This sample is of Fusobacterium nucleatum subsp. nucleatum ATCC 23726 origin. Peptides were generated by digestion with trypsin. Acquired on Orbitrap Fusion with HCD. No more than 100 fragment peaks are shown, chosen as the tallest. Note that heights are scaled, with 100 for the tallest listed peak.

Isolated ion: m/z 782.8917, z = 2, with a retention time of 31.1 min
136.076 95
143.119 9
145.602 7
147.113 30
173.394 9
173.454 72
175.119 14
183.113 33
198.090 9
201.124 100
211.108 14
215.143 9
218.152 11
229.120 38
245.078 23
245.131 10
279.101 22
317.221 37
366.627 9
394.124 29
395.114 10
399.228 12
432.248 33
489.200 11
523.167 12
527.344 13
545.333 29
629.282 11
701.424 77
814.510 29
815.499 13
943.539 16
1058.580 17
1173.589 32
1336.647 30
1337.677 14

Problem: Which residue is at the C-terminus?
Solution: Lysine, i.e. K.

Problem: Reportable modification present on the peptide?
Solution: None to report.

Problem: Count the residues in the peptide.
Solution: It contains 14 residues.

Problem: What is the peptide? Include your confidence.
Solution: EVYDDEIGVIDGIK, 99%

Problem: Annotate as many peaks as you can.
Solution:
y1 147.113
y3 317.221
y4 432.248
y5 545.333
y7 701.424
y8 814.510
y10 1058.580
b2 229.120
b2-18 211.108
b4-18 489.200
a2 201.124
int DE 245.078
int YD 279.101
int YDD 394.124
int EIGV 399.228
int YDDE 523.167
imm(Y) 136.076

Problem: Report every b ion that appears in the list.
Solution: b2.

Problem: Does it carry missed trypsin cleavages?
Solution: Count: 0.

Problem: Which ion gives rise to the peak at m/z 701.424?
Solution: m/z 701.424 corresponds to y7, i.e. the last 7 residues (GVIDGIK), charge 1+.

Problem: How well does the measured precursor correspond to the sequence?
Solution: That is an error of +1.3 ppm, since the calculated m/z is 782.8907.